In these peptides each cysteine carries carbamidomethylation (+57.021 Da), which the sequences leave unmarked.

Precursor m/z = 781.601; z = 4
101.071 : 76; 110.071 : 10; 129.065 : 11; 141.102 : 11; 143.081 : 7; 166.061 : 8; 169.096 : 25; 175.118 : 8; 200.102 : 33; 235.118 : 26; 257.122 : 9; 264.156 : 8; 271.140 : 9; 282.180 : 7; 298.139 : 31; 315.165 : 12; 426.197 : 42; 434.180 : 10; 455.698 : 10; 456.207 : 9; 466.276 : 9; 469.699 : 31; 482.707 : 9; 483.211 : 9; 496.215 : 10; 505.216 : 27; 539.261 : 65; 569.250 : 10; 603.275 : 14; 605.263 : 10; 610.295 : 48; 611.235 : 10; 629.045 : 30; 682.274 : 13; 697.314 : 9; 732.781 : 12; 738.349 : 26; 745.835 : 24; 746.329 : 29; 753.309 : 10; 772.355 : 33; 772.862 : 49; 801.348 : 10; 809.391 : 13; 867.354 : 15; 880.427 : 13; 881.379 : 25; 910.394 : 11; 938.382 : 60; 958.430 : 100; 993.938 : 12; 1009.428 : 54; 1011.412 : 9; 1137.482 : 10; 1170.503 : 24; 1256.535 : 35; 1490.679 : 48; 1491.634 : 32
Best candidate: AGQPHSSSDAAQAPAEQPHSSSDAAQAPCPR[Label:13C(6)15N(4)]
Confidence: 99%
Other candidates: -
Elemental formula: C119[13C]6H193N39[15N]4O49S | Share of listed intensity explained: 72% | Bonds covered: 16 of 30 | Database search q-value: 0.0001 | Protein: DNA-3-methyladenine glycosylase (MPG, P29372) | Species: Homo sapiens | Precursor neutral mass: 3122.375 Da
Interpreted peaks: 282.180 = y2, 539.261 = y4, 610.295 = y5, 738.349 = y6, 809.391 = y7, 880.427 = y8, 1256.535 = y12, 697.314 = y13(2+), 1490.679 = y14, 745.835 = y14(2+), 958.430 = y18(2+), 993.938 = y19(2+), 129.065 = b2, 257.122 = b3, 867.354 = b9, 434.180 = b9(2+), 938.382 = b10, 469.699 = b10(2+), 1009.428 = b11, 505.216 = b11(2+), 1137.482 = b12, 569.250 = b12(2+), 801.348 = y15-NH3(2+), 496.215 = b11-H2O(2+), 101.071 = a2, 910.394 = a10, 141.102 = int AP-CO, 143.081 = int AA, 169.096 = int AP, 200.102 = int AQ, 235.118 = int PH, 271.140 = int AAQ, 298.139 = int PAE, 426.197 = int PAEQ, 611.235 = int PHSSSD, 110.071 = Imm-H

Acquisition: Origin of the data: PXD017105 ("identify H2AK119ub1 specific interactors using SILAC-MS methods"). Sample: Homo sapiens. Conditions of this sample: strain: HEK293T; material: nuclear extract pull-down; extract: mononucleosome pull-down, in-gel digest; bait: H2AK119ub1 mononucleosome and unmodified H2A mononucleosome mixed. Digestion: trypsin. Instrument: Q Exactive; fragmentation: HCD.